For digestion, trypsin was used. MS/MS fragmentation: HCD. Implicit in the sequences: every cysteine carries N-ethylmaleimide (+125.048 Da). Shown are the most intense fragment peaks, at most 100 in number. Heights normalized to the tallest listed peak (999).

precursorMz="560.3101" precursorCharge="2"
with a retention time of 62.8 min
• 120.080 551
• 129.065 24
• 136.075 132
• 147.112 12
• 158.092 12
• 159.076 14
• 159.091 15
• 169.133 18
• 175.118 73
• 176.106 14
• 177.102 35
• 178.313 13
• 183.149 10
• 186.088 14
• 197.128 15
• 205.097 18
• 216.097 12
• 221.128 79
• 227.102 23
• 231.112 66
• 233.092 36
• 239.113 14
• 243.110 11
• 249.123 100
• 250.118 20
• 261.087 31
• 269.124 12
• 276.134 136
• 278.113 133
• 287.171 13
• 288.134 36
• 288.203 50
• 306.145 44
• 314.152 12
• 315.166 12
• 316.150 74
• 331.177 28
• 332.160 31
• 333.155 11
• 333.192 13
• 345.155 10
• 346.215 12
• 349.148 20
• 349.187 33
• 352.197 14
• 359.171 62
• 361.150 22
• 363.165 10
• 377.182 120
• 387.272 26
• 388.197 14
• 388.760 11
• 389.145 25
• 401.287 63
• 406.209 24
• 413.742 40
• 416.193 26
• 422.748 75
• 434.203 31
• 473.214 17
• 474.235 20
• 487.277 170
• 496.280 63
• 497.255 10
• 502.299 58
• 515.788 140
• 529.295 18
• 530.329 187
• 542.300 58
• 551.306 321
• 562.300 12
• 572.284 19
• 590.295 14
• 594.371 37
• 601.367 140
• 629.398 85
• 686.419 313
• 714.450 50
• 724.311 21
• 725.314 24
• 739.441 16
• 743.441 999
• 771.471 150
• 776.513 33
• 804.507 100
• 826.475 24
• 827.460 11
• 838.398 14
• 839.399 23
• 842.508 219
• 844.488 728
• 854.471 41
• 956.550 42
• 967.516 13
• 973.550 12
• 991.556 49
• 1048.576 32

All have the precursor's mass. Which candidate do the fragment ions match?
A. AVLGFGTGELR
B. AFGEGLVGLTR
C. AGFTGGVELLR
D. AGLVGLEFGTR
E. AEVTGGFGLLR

C, i.e. AGFTGGVELLR. Per candidate, the matched b and y ions number 3 for A, 5 for B, 17 for C, 6 for D and 4 for E.

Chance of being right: 0.99
Peaks accounted for: 743.441 [y7] | 844.488 [y8] | 120.080 [imm(F)] | 551.306 [prec-18(2+)] | 686.419 [y6] | 530.329 [y4] | 487.277 [y9-18(2+)] | 515.788 [y10-18(2+)] | 276.134 [b3] | 377.182 [b4] | 249.123 [internal FT] | 629.398 [y5] | 221.128 [internal FT-28] | 422.748 [y8(2+)] | 175.118 [y1] | 231.112 [internal FT-18] | 401.287 [y3] | 496.280 [y9(2+)] | 359.171 [b4-18] | 288.203 [y2] | 991.556 [y9] | 306.145 [internal GFT] | 413.742 [y8-18(2+)] | 288.134 [internal GFT-18] | 177.102 [internal GF-28] | 349.187 [a4] | 1048.576 [y10] | 434.203 [b5] | 416.193 [b5-18] | 129.065 [b2] | 406.209 [a5] | 826.475 [y8-18] | 572.284 [b7-18] | 205.097 [internal GF] | 473.214 [b6-18] | 590.295 [b7] | 159.076 [internal TG] | 315.166 [internal TGGV] | 973.550 [y9-18] | 216.097 [internal TGG] | 158.092 [y1-17] | 562.300 [a7] | 827.460 [y8-17] | 363.165 [internal GFTG]